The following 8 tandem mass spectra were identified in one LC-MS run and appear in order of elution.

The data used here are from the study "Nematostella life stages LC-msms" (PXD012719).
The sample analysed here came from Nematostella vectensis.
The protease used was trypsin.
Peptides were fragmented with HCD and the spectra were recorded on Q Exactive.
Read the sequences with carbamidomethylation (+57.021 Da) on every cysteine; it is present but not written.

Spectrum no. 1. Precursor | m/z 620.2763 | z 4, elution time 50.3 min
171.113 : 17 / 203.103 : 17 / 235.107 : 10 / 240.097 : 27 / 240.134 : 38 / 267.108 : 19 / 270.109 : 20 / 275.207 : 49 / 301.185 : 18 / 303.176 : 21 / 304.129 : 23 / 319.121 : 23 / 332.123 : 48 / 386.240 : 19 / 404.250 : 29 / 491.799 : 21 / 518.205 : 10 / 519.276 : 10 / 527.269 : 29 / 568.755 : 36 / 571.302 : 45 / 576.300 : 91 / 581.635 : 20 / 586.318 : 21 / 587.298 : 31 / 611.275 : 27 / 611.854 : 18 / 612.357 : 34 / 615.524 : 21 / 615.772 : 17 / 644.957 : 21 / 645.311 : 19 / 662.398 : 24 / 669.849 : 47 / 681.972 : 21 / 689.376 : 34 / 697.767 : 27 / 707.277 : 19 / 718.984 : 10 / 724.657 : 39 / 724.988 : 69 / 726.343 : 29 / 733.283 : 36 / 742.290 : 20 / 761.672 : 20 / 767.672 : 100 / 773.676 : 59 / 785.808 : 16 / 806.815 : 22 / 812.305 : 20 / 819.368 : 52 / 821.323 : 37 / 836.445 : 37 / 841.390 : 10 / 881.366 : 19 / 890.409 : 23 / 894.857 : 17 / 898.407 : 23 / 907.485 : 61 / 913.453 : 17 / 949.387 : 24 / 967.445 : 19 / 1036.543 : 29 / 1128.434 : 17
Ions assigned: 576.300 y5; 907.485 y8; 773.676 y19+++; 275.207 y2; 836.445 y7; 821.323 b14++; 689.376 y6; 587.298 y10++; 726.343 y12++; 404.250 y3; 898.407 y15++; 615.524 p-H2O++++; 644.957 y16+++; 270.109 b3-H2O; 386.240 y3-H2O; 615.772 p-NH3++++; 894.857 b15++; 785.808 b13++; 519.276 y4; 841.390 y14++
Best hit: GTEQEHNTEYDHEAFLGDEKK with an M+1 precursor
Certainty: confident, 99%
Monoisotopic mass: 2476.0779 Da
Explained intensity: 34%
Bonds covered: 13 of 20
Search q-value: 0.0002
Protein match: Reticulocalbin-3 (NEMVEDRAFT_v1g174458, A7SUH8)
Residues: 40-60
Protein's organism: Nematostella vectensis

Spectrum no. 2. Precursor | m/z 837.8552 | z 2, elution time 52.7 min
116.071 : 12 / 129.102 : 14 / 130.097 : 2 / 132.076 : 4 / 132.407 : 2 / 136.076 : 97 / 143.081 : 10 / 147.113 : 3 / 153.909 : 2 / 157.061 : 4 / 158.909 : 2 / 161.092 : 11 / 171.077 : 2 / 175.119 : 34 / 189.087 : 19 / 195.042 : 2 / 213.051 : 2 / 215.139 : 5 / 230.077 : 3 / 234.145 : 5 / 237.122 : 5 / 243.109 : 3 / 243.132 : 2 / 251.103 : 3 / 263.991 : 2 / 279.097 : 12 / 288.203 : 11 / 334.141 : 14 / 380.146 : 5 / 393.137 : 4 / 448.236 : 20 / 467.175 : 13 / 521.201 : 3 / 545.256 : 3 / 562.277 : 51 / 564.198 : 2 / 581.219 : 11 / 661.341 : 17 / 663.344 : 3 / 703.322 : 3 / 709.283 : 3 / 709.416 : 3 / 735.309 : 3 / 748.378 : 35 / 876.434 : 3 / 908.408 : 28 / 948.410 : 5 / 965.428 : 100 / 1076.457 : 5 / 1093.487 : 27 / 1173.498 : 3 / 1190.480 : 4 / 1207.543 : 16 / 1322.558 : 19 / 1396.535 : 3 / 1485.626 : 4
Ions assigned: 965.428 y8; 136.076 Y immonium; 562.277 y4; 748.378 y6; 175.119 y1; 908.408 y7; 1093.487 y9; 448.236 y3; 1322.558 y11; 189.087 b2; 661.341 y5; 334.141 b3-H2O; 467.175 b4; 279.097 internal YD; 581.219 b5; 161.092 a2; 288.203 y2; 948.410 y8-NH3; 380.146 internal TYD; 1076.457 y9-NH3; 393.137 internal YDN; 1485.626 y12; 251.103 internal YD-CO; 243.109 internal NQ; 230.077 internal DN; 521.201 internal YDNQ; 709.283 b6; 564.198 b5-NH3; 171.077 b2-H2O
Best hit: STYDNQGCSVNCIR with an M+1 precursor
Certainty: confident, 99%
Monoisotopic mass: 1672.6934 Da
Explained intensity: 82%
Bonds covered: 12 of 13
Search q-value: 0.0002
Protein match: Hemicentin-1-like von Willebrand factor A domain-containing protein (NEMVEDRAFT_v1g207416, A7S664)
Residues: 84-97
Protein's organism: Nematostella vectensis

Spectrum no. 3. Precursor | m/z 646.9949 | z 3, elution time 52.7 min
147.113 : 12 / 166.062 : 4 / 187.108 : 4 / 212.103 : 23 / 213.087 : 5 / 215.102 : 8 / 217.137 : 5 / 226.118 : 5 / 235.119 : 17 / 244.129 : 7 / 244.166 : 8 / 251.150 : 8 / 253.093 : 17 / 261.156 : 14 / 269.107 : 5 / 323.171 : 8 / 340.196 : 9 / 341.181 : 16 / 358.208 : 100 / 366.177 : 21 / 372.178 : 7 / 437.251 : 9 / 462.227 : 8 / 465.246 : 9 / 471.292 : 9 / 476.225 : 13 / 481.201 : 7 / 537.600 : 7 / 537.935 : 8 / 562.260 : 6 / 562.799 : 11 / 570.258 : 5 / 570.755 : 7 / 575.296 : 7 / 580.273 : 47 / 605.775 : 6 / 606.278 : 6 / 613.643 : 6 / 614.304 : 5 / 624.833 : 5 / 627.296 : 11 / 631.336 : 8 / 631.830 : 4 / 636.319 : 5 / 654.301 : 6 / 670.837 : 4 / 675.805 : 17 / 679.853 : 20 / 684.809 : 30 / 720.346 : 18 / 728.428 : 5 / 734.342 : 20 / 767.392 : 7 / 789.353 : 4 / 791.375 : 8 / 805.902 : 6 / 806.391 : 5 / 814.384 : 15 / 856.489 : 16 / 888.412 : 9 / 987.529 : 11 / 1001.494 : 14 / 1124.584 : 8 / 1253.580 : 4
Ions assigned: 358.208 y3; 580.273 b5; 684.809 b13++; 212.103 internal PN; 366.177 internal DLH; 734.342 b14++; 679.853 y13++; 235.119 internal PH; 675.805 b13-H2O++; 253.093 internal HD; 341.181 y3-NH3; 856.489 y9; 814.384 b7; 261.156 y2; 476.225 b8++; 147.113 y1; 562.799 y11++; 987.529 y10; 471.292 y4; 437.251 a4; 340.196 y3-H2O; 465.246 b4; 251.150 internal LH; 1124.584 y11; 537.935 y15+++ 13C; 215.102 b2; 372.178 internal PHH; 244.129 y2-NH3; 481.201 internal DLHD; 537.600 y15+++; 575.296 y16+++; 570.755 b10++ 13C; 606.278 b11++ 13C; 605.775 b11++; 562.260 b5-H2O; 805.902 y15++; 269.107 internal HM; 570.258 b10++; 728.428 y7; 213.087 internal DP; 187.108 a2
Best hit: VDLHDPHHMGATGVIPNK with an M+1 precursor
Certainty: confident, 99%
Monoisotopic mass: 1936.9578 Da
Explained intensity: 78%
Bonds covered: 14 of 17
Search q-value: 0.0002
Protein match: Tight junction protein ZO-1 (NEMVEDRAFT_v1g242549, A7S398)
Residues: 169-186
Protein's organism: Nematostella vectensis

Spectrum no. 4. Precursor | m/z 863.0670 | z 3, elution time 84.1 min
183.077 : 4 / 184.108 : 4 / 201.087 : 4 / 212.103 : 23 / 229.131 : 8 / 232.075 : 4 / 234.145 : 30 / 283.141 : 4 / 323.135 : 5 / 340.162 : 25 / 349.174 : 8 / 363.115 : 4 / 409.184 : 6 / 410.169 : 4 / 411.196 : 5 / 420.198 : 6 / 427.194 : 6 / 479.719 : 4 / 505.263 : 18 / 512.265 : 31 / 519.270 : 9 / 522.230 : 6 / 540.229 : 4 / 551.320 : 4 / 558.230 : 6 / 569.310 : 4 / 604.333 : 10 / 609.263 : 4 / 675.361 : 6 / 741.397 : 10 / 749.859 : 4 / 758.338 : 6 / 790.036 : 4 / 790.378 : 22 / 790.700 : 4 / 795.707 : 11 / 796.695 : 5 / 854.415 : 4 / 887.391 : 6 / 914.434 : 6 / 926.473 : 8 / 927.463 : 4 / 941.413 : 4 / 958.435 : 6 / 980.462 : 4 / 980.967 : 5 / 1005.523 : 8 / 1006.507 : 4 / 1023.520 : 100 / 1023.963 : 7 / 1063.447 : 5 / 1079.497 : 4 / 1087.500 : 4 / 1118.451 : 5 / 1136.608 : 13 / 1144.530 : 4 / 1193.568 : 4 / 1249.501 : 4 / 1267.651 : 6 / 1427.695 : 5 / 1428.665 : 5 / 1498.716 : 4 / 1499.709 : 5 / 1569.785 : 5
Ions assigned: 1023.520 y10; 512.265 y10++; 234.145 y2; 340.162 internal PNQ; 212.103 internal PN; 505.263 y5; 1136.608 y11; 795.707 y22+++; 604.333 y6; 741.397 y7; 519.270 internal PGQHV; 926.473 y9; 349.174 y3; 1005.523 y10-H2O; 914.434 y17++; 427.194 internal PNQS; 522.230 b5-H2O; 958.435 b9; 1267.651 y12; 420.198 internal PGQH; 1427.695 y13; 411.196 internal APNQ; 1499.709 y14 13C; 184.108 internal PN-CO; 1006.507 y10-NH3; 1498.716 y14; 1144.530 y21++; 363.115 internal ACM; 749.859 y14++; 941.413 b9-NH3; 609.263 b6-H2O; 201.087 b2; 183.077 b2-H2O; 283.141 internal APN; 1087.500 y20++; 232.075 internal AC
Best hit: EAPNQSMSLEACMLPGQHVGVDSK with an M+2 precursor
Certainty: confident, 99%
Monoisotopic mass: 2584.1720 Da
Explained intensity: 73%
Bonds covered: 16 of 23
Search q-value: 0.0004
Protein match: Tudor domain-containing protein (NEMVEDRAFT_v1g248107, A7SYL7)
Residues: 327-350
Protein's organism: Nematostella vectensis

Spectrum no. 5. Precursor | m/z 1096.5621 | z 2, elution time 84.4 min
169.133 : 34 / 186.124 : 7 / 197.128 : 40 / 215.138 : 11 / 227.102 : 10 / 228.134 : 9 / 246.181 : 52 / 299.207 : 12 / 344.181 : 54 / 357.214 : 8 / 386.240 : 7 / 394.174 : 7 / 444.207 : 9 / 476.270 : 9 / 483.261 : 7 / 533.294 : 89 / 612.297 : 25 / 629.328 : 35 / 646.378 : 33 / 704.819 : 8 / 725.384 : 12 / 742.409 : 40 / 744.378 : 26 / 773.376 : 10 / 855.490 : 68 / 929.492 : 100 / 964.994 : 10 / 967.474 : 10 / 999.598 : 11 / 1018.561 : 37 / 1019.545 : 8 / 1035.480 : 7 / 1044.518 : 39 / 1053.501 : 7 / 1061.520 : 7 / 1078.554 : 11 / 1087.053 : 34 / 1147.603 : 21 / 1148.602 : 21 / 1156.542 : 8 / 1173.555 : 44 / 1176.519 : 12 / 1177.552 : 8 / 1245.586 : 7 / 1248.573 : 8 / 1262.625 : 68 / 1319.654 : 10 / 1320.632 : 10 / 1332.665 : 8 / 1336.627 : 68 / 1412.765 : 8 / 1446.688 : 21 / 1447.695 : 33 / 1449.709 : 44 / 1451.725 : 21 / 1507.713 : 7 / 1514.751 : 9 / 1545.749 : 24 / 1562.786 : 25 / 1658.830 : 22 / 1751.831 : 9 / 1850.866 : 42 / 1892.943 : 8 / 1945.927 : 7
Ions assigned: 929.492 y9; 533.294 y5; 855.490 b8; 1336.627 y12; 1262.625 b11; 246.181 y2; 1449.709 y13; 1173.555 y11; 742.409 b7; 1044.518 y10; 1018.561 b9; 629.328 b6; 1087.053 p-H2O++; 646.378 y6; 1562.786 y14; 612.297 b6-NH3; 1545.749 b14; 1658.830 b15; 1148.602 b10 13C; 1147.603 b10; 725.384 b7-NH3; 299.207 b3; 1319.654 b12; 773.376 b14++; 227.102 internal PE; 444.207 internal ISNE; 476.270 y4; 1156.542 y11-NH3; 357.214 y3-H2O; 186.124 b2; 1245.586 b11-NH3; 1945.927 b18; 483.261 b5-NH3; 386.240 b4
Best hit: KGISNELLYEDGPEIGTEVK with an M+1 precursor
Certainty: confident, 99%
Monoisotopic mass: 2190.1056 Da
Explained intensity: 68%
Bonds covered: 14 of 19
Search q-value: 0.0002
Protein match: Uncharacterized protein (NEMVEDRAFT_v1g240326, A7RS57)
Residues: 48-67
Protein's organism: Nematostella vectensis

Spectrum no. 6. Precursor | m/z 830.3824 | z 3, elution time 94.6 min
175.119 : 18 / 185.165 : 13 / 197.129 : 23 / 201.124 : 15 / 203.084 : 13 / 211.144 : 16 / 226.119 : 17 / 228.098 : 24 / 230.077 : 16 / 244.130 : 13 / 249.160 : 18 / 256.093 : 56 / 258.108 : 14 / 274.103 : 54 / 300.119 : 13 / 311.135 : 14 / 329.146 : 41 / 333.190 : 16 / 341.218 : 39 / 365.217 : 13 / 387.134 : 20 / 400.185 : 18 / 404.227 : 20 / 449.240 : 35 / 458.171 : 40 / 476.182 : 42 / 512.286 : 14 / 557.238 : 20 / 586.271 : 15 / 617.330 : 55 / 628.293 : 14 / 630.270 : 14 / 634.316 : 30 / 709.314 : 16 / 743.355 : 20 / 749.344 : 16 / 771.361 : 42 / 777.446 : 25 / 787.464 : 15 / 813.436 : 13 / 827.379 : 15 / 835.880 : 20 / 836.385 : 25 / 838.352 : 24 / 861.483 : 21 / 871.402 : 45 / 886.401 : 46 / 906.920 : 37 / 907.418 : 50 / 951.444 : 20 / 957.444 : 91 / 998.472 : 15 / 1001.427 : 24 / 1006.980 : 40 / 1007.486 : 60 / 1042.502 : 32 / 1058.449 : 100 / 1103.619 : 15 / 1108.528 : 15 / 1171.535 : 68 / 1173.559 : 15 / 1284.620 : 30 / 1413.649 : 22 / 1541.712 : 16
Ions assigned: 1058.449 y10; 957.444 y19++; 1171.535 y11; 1007.486 y20++ 13C; 256.093 b3-H2O; 274.103 b3; 907.418 y18++ 13C; 886.401 y8; 871.402 y17++; 476.182 b5; 771.361 y15++; 329.146 internal AAEG; 1006.980 y20++; 458.171 b5-H2O; 906.920 y18++; 1042.502 y21++; 634.316 y6; 1284.620 y12; 836.385 y16++ 13C; 1001.427 y9; 1413.649 y13; 557.238 b6-H2O; 404.227 y4; 835.880 y16++; 387.134 b4-H2O; 175.119 y1; 226.119 internal TAA-H2O; 1541.712 y15; 333.190 y3; 749.344 y7; 998.472 y20-NH3++; 201.124 internal VT; 586.271 y11++; 827.379 y16-NH3++; 258.108 internal AEG; 244.130 internal TAA; 203.084 internal MA
Best hit: DGTMAVTAAEGAEILGDHDTEAGTR with an M+1 precursor
Certainty: confident, 99%
Monoisotopic mass: 2487.1184 Da
Explained intensity: 70%
Bonds covered: 19 of 24
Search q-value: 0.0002
Protein match: Uncharacterized protein (NEMVEDRAFT_v1g242530, A7S372)
Residues: 118-142
Protein's organism: Nematostella vectensis

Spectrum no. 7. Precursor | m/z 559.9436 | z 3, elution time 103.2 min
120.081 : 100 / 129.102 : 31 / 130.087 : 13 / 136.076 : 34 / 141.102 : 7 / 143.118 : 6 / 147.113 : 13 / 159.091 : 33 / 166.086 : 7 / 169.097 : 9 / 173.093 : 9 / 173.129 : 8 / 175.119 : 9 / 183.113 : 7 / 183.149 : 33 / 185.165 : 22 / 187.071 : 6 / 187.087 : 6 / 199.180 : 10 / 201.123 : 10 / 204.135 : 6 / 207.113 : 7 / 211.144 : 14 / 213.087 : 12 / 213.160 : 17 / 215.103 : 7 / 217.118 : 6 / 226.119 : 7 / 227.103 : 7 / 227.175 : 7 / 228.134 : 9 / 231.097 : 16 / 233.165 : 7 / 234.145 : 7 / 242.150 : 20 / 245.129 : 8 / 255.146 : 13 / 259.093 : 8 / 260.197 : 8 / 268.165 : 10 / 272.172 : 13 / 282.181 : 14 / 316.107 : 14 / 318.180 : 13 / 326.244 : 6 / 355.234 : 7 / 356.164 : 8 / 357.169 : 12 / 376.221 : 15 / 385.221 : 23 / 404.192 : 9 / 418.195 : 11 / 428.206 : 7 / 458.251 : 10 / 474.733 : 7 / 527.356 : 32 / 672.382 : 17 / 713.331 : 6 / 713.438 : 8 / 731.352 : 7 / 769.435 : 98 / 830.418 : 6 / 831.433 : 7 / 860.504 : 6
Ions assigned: 769.435 y6; 159.091 W immonium; 385.221 y6++; 672.382 y5; 255.146 y2-NH3; 272.172 y2; 458.251 y3; 175.119 y1; 228.134 b2
Best hit: LNSTTEMMPITWPR with an M+1 precursor
Certainty: fairly confident, 90%
Monoisotopic mass: 1675.8062 Da
Explained intensity: 24%
Bonds covered: 6 of 13
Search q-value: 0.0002

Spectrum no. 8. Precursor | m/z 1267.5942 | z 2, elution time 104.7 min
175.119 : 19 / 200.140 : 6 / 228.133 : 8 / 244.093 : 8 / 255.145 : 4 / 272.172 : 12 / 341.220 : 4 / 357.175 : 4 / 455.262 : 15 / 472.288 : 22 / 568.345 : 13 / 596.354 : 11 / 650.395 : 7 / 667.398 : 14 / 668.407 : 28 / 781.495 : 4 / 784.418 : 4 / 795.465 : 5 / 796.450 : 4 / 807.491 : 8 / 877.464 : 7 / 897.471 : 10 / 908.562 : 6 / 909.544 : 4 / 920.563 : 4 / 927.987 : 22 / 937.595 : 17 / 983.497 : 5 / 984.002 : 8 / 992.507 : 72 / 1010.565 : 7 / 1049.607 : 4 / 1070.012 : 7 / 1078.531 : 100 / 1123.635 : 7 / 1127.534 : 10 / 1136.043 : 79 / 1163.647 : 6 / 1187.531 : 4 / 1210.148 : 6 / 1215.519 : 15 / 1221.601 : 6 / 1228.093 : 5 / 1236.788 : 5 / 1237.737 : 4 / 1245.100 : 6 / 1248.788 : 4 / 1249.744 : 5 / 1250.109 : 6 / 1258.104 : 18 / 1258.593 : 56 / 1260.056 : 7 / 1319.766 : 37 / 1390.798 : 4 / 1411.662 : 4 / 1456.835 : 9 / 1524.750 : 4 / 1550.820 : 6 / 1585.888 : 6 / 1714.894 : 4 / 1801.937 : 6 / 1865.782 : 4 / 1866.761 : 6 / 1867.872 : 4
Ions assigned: 1078.531 y18++; 1136.043 y19++; 992.507 y16++; 668.407 y6; 472.288 y4; 927.987 y15++; 175.119 y1; 937.595 y8; 455.262 y4-NH3; 984.002 y16-NH3++; 244.093 internal NE; 807.491 y7-NH3; 228.133 internal NL; 877.464 y14++; 650.395 y6-H2O; 1070.012 y18-NH3++; 200.140 internal NL-CO; 1550.820 y13-NH3; 1163.647 y10-NH3; 983.497 y16-H2O++; 784.418 y13++; 920.563 y8-NH3; 1865.782 b15; 357.175 internal LNE; 1049.607 y9-NH3
Best hit: FDDGDETWCNLNEIRPVPLSR with an M+1 precursor
Certainty: confident, 99%
Monoisotopic mass: 2532.1703 Da
Explained intensity: 58%
Bonds covered: 10 of 20
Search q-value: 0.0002
Protein match: Tudor domain-containing protein (NEMVEDRAFT_v1g248415, A7T0X8)
Residues: 271-291
Protein's organism: Nematostella vectensis